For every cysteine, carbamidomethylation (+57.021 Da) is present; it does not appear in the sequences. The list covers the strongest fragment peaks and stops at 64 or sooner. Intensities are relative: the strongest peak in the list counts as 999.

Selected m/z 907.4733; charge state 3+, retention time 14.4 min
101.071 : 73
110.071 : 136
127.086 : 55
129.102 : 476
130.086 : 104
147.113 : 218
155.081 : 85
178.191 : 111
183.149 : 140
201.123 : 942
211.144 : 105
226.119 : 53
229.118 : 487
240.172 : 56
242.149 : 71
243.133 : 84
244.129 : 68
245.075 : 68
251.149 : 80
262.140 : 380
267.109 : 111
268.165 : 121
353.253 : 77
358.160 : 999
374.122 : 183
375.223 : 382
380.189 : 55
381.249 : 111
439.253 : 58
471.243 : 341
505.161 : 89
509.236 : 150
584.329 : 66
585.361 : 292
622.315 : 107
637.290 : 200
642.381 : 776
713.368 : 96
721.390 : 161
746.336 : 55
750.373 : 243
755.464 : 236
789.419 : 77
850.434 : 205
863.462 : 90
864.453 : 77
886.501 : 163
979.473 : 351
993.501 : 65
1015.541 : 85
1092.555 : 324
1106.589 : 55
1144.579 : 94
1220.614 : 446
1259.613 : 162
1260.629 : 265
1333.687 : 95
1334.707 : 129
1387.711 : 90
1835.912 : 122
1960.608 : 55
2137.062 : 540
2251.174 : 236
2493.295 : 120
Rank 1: DIEIIHEELQLKDEEMIGPIIDK
Match confidence: 99%
Formula: C120H198N28O41S | Theoretical neutral mass: 2719.3990 Da | Intensity explained: 80% | Bond coverage: 20 of 22 | Measured neutral mass: 2719.398 Da
Fragment ions:
101.071 : 73 [immonium Q]
110.071 : 136 [immonium H]
127.086 : 55 [int. GP-CO]
129.102 : 476 [y1-H2O]
130.086 : 104 [y1-NH3]
147.113 : 218 [y1]
155.081 : 85 [int. GP]
178.191 : 111 [unknown]
183.149 : 140 [int. PI-CO]
201.123 : 942 [a2]
211.144 : 105 [int. PI]
226.119 : 53 [unknown]
229.118 : 487 [b2]
240.172 : 56 [unknown]
242.149 : 71 [int. LQ]
243.133 : 84 [int. IE]
244.129 : 68 [y2-H2O]
245.075 : 68 [int. DE]
251.149 : 80 [int. IH]
262.140 : 380 [y2]
267.109 : 111 [int. HE]
268.165 : 121 [int. IGP]
353.253 : 77 [unknown]
358.160 : 999 [b3]
374.122 : 183 [unknown]
375.223 : 382 [y3]
380.189 : 55 [int. IHE]
381.249 : 111 [int. IGPI]
439.253 : 58 [int. PIID]
471.243 : 341 [b4]
505.161 : 89 [int. DEEM]
509.236 : 150 [int. IHEE]
584.329 : 66 [b5]
585.361 : 292 [y5]
622.315 : 107 [unknown]
637.290 : 200 [unknown]
642.381 : 776 [y6]
713.368 : 96 [unknown]
721.390 : 161 [b6]
746.336 : 55 [unknown]
750.373 : 243 [unknown]
755.464 : 236 [y7]
789.419 : 77 [unknown]
850.434 : 205 [b7]
863.462 : 90 [unknown]
864.453 : 77 [unknown]
886.501 : 163 [y8]
979.473 : 351 [b8]
993.501 : 65 [unknown]
1015.541 : 85 [y9]
1092.555 : 324 [b9]
1106.589 : 55 [unknown]
1144.579 : 94 [y10]
1220.614 : 446 [b10]
1259.613 : 162 [y11]
1260.629 : 265 [unknown]
1333.687 : 95 [b11]
1334.707 : 129 [unknown]
1387.711 : 90 [y12]
1835.912 : 122 [unknown]
1960.608 : 55 [unknown]
2137.062 : 540 [y18]
2251.174 : 236 [unknown]
2493.295 : 120 [unknown]

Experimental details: Enzymatic digestion was performed using trypsin. Note that the instrument was Orbitrap Fusion Lumos.